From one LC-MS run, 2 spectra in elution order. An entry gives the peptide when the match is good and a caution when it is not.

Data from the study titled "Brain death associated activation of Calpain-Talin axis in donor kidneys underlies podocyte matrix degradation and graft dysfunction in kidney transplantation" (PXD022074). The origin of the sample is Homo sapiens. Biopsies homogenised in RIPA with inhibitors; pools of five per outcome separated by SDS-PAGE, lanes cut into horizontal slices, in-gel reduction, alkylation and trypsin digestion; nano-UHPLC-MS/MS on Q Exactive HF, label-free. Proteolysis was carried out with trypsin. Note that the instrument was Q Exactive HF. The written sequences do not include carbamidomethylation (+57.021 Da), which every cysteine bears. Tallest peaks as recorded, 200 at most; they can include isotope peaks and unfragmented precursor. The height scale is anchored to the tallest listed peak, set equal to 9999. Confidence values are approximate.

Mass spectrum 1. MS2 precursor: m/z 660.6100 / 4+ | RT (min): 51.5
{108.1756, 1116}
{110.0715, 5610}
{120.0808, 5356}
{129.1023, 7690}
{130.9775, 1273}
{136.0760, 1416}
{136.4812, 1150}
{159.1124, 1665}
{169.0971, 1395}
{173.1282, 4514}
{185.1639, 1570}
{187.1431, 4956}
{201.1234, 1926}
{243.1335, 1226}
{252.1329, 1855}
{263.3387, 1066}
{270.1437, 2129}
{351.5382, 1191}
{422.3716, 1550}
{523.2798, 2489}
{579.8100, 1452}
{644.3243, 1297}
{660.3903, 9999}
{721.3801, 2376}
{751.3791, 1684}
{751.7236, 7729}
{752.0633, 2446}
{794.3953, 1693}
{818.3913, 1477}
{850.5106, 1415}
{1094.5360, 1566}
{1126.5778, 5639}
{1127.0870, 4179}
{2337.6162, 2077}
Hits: unknown

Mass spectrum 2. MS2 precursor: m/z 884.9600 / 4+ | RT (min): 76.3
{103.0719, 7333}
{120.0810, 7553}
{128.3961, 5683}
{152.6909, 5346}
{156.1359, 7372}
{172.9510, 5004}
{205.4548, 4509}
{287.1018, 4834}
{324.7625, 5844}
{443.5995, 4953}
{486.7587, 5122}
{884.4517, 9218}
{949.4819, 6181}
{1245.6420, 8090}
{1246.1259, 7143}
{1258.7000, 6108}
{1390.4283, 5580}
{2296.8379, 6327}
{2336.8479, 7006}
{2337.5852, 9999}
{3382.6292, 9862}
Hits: not identified